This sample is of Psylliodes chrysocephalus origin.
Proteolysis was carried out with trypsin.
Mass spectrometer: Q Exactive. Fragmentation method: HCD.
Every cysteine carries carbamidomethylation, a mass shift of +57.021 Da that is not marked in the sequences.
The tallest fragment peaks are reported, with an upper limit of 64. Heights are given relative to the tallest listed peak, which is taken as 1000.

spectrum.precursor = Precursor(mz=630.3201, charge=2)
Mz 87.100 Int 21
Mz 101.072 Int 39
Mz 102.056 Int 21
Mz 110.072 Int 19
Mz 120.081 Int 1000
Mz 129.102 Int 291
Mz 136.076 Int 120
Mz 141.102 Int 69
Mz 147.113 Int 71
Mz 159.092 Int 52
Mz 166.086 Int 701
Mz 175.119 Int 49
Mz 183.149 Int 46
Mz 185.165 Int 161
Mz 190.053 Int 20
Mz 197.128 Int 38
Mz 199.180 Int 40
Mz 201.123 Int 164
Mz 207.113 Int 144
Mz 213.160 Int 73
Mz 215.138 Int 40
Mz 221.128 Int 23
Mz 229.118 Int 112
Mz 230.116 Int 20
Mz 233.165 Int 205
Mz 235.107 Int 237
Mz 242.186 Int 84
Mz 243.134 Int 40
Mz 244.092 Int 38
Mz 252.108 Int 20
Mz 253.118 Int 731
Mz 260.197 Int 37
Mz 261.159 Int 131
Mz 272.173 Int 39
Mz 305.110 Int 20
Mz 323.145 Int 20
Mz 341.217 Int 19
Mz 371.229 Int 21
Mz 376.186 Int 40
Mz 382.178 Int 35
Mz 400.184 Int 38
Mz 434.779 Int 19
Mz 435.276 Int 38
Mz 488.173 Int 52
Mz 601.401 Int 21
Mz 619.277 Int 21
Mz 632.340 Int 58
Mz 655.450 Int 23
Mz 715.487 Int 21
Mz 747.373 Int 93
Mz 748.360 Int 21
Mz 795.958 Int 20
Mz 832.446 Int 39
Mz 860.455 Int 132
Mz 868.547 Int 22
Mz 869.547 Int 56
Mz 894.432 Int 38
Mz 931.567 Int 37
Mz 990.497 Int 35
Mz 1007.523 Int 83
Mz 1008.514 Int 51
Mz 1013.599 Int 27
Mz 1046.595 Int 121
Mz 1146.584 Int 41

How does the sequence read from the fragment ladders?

The 2+ precursor at m/z 630.3201 corresponds to a neutral mass of 1258.626 Da.

Here is the y series, read from the C-terminus and starting from water plus a proton (19.018):
y1 166.086: +147.068 = F
y2 253.118: +87.032 = S
y3 400.184: +147.066 = F
Beyond the last y ion, up to the whole peptide (MH+): 859.45 = an unresolved gap

Reading the b ions from the N-terminus, with a proton (1.007) as the start:
b2 242.186: +241.179 = maybe K + L/I; order not shown
b3 371.229: +129.043 = E
b5 632.340: +261.111 = maybe F + N; order not shown
b6 747.373: +115.033 = D
b7 860.455: +113.082 = L/I
b8 1007.523: +147.068 = F
Remaining mass between the last b ion and MH+ - H2O: 234.10 = maybe A + Y, or F + S, or H + P; order not shown

So far the sequence reads <241.179>E<261.111>DLFSF, with masses in place of the unread parts. Read L as L or I.

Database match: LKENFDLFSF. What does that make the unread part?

LK accounts for the 241.179 gap (calc. 241.179).
NF accounts for the 261.111 gap (calc. 261.111).
Calculated mass 1258.623 Da; observed 1258.626 Da.

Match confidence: 99%
Fragment matches: 102.06 immonium E | 120.08 immonium F | 166.09 y1 | 201.12 DL-28 internal | 229.12 DL internal | 233.17 LF-28 internal | 235.11 y2-18 | 242.19 b2 | 244.09 EN internal | 253.12 y2 | 261.16 LF internal | 371.23 b3 | 376.19 FDL internal | 382.18 y3-18 | 400.18 y3 | 632.34 b5 | 747.37 b6 | 860.46 b7 | 990.50 b8-17 | 1007.52 b8